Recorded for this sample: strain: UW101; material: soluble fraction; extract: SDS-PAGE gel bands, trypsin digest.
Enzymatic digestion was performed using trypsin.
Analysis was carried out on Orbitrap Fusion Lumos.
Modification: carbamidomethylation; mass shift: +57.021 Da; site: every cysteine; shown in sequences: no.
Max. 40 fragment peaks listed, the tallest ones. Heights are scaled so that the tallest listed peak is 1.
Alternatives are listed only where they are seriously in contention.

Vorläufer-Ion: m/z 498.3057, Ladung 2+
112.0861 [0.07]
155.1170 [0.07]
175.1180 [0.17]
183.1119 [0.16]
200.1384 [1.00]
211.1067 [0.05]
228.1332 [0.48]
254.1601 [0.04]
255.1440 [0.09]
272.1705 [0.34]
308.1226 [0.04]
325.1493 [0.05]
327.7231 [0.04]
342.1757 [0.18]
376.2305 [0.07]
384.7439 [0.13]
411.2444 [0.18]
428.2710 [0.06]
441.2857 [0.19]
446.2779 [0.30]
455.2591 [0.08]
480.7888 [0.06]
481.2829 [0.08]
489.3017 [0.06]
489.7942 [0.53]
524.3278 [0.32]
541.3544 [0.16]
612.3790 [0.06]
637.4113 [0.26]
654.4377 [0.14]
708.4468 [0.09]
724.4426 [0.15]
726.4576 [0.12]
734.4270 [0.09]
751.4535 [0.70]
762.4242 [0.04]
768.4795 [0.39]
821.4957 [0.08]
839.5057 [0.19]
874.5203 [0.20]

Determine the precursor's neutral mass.
The calculation (m/z − 1.00728) × 2 returns 994.597 Da.

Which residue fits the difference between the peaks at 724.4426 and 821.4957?
Taking the difference yields 97.0531, in agreement with proline (P), residue mass 97.0528.

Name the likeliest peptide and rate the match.
NLNLLRPR
Estimated confidence: 99%

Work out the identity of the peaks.
imm R-NH3 = 112.09, y1 = 175.12, a2 = 200.14, b2-NH3 = 211.11, b2 = 228.13, y2-H2O = 254.16, y2-NH3 = 255.14, y2 = 272.17, b3-NH3 = 325.15, y5(2+) = 327.72, b3 = 342.18, y6-NH3(2+) = 376.23, y6(2+) = 384.74, y3-NH3 = 411.24, y3 = 428.27, y7(2+) = 441.29, b4 = 455.26, precursor-H2O(2+) = 489.30, precursor-NH3(2+) = 489.79, y4-NH3 = 524.33, y4 = 541.35, y5-NH3 = 637.41, y5 = 654.44, b6 = 724.44, y6-NH3 = 751.45, y6 = 768.48, b7 = 821.50

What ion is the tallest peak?
The annotation at m/z 200.1384 is a2, which stands for the first 2 residues (NL), charge 1+, minus CO.

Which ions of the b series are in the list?
b2, b3, b4, b6 and b7.